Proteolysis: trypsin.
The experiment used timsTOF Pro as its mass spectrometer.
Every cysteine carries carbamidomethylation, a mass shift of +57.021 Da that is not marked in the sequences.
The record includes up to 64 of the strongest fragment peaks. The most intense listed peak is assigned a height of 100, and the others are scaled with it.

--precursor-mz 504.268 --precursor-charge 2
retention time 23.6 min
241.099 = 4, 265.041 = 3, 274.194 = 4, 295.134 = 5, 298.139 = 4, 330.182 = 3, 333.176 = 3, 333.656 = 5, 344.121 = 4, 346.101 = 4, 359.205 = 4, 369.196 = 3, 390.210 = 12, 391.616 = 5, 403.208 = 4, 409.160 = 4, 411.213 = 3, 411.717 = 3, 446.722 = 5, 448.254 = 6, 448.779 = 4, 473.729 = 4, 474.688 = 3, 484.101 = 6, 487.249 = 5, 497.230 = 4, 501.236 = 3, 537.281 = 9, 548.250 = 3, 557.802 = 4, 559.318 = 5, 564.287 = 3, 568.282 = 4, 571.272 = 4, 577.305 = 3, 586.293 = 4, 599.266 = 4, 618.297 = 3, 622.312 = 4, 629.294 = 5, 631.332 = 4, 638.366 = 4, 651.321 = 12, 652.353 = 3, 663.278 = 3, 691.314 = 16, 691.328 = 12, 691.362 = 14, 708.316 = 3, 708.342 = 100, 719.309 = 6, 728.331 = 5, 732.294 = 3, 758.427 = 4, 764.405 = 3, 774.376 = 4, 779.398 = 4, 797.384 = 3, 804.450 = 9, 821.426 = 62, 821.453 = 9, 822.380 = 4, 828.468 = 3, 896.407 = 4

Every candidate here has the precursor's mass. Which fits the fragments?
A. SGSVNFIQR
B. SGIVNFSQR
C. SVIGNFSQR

Final answer: C, SVIGNFSQR.

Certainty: secure
Assignments:
390.210  y3
411.213  y7 2+
537.281  y4
651.321  y5
691.314  y6-NH3
708.342  y6
821.426  y7